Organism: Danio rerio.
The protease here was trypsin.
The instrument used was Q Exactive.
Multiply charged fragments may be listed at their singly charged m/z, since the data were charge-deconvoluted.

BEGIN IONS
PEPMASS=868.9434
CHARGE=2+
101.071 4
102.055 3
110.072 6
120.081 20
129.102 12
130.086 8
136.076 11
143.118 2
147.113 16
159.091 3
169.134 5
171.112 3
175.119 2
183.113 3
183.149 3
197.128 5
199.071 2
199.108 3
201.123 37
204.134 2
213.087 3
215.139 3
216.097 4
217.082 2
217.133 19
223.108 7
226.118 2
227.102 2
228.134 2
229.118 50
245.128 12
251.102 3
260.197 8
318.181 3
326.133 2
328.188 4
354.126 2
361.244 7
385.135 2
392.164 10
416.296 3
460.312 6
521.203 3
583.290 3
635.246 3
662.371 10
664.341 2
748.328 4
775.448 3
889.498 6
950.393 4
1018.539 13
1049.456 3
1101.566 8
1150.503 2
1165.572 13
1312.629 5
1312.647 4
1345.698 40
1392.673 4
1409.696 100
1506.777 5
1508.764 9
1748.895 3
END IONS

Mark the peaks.
147.113 [y1], 260.197 [y2], 361.244 [y3], 460.312 [y4], 662.371 [y6], 775.448 [y7], 889.498 [y8], 1018.539 [y9], 1165.572 [y10], 583.290 [y10^2], 1312.647 [y11], 1409.696 [y12], 1508.764 [y13], 229.118 [b2], 328.188 [b3], 129.102 [y1-H2O], 130.086 [y1-NH3], 1345.698 [y12-CH4SO], 1392.673 [y12-NH3], 201.123 [a2], 169.134 [internal VP-CO], 197.128 [internal VP], 215.139 [internal TL], 217.133 [internal PF-CO], 228.134 [internal NL], 245.128 [internal PF], 392.164 [internal PFM[+15.9949]], 521.203 [internal PFM[+15.9949]E], 635.246 [internal PFM[+15.9949]EN], 748.328 [internal PFM[+15.9949]ENL], 102.055 [E immonium], 120.081 [F immonium]

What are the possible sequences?
DLVPFM[+15.9949]ENLSDVTLK
P(correct): 99%

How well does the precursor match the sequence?
+1.2 ppm, based on a calculated m/z of 868.9424.